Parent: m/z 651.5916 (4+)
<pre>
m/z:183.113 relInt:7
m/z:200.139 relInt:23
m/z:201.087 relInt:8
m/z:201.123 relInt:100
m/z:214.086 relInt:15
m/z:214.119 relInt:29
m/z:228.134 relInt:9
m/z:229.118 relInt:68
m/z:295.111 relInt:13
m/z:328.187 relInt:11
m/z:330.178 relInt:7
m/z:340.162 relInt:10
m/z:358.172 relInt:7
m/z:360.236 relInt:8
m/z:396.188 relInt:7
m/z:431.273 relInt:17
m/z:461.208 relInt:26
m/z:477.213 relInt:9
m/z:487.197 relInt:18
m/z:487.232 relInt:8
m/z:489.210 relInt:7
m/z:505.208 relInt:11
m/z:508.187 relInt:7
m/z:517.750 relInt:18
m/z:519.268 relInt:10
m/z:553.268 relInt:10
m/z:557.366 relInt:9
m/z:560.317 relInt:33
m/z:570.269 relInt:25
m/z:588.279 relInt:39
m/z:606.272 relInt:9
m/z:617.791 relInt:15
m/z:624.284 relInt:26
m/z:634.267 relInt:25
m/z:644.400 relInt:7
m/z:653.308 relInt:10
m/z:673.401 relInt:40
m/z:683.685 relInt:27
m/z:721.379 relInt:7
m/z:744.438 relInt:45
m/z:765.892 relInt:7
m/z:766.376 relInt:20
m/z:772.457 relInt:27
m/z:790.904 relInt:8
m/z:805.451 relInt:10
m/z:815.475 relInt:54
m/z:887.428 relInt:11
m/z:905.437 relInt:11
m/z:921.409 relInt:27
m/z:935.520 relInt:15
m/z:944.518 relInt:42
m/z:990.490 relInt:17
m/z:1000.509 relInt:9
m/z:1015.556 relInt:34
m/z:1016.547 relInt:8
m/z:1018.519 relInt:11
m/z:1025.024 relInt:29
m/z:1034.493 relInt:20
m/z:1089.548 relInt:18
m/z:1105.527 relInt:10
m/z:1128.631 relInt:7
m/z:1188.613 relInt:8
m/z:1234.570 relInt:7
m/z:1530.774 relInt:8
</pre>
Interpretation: DLVNLPGNHLSAEDLAEAAIEAGKR - almost certain
PTMs: none; Calculated mass: 2602.3351 Da; Matched intensity: 51%; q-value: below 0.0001; Protein: Probable cytosol aminopeptidase (pepA, Q8KD74); Precursor neutral mass: 2602.337 Da
Fragment annotation: 200.139 -> int. NL-CO; 201.087 -> int. AE; 201.123 -> a2; 214.119 -> int. VN; 228.134 -> int. NL; 229.118 -> b2; 328.187 -> b3; 360.236 -> y3; 431.273 -> y4; 519.268 -> int. PGNHL; 560.317 -> y5; 673.401 -> y6; 683.685 -> y20 3+; 721.379 -> y21 3+; 744.438 -> y7; 765.892 -> y15 2+; 815.475 -> y8; 944.518 -> y9; 1015.556 -> y10; 1025.024 -> y20 2+; 1128.631 -> y11; 1530.774 -> y15

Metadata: Species: Chlorobaculum tepidum TLS. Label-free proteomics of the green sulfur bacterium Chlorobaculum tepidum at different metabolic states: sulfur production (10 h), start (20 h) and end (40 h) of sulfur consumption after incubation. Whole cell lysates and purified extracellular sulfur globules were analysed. Conditions of this sample: material: whole cell lysate; time: 40 hours post incubation. The peptides come from proteins digested with trypsin. The technique used to fragment the peptides was HCD.